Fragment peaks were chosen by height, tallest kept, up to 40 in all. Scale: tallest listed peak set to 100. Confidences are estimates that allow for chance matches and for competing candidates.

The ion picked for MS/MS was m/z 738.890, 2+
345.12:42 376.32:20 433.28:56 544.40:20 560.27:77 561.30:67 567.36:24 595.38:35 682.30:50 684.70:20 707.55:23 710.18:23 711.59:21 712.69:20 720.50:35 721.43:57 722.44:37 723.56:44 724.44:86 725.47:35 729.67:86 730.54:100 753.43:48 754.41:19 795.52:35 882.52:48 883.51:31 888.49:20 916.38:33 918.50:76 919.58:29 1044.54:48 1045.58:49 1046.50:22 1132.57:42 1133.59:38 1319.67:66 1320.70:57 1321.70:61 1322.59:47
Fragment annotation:
* 376.32 = y1 +K(+229.16)
* 433.28 = y2 +G
* 724.44 = y4 +YQ
* 795.52 = y5 +A
* 882.52 = y6 +S
* 1045.58 = y7 +Y
* 1132.57 = y8 +S
* 345.12 = b1 +(+229.16)-D
* 595.38 = b3 +SY
* 682.30 = b4 +S
* 753.43 = b5 +A
* 916.38 = b6 +Y
* 1044.54 = b7 +Q
* 544.40 = y3-17
* 567.36 = a3
* 888.49 = a6
* 729.67 = prec-18^2+
* 725.47 = y4 iso1
* 754.41 = b5 iso1
* 883.51 = y6 iso1
* 1046.50 = y7 iso1
* 1133.59 = y8 iso1
Call: (+229.16)-DSYSAYQGK(+229.16) (prob. 0.99)
Mods: a TMT 6/10/11-plex tag on the N-terminus and a TMT 6/10/11-plex tag on K9
Chemical formula: C60[13C]8H103N13[15N]2O21
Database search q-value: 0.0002
Protein's organism: Synechococcus elongatus
Measured neutral mass: 1475.765 Da
Residues the ladder does not order: none

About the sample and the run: Organism of origin: Synechococcus elongatus PCC 7942 = FACHB-805. Protease: trypsin. Note that the data were acquired on Orbitrap Fusion Lumos with CID fragmentation. The fragment scans are low resolution (about ±0.5 m/z).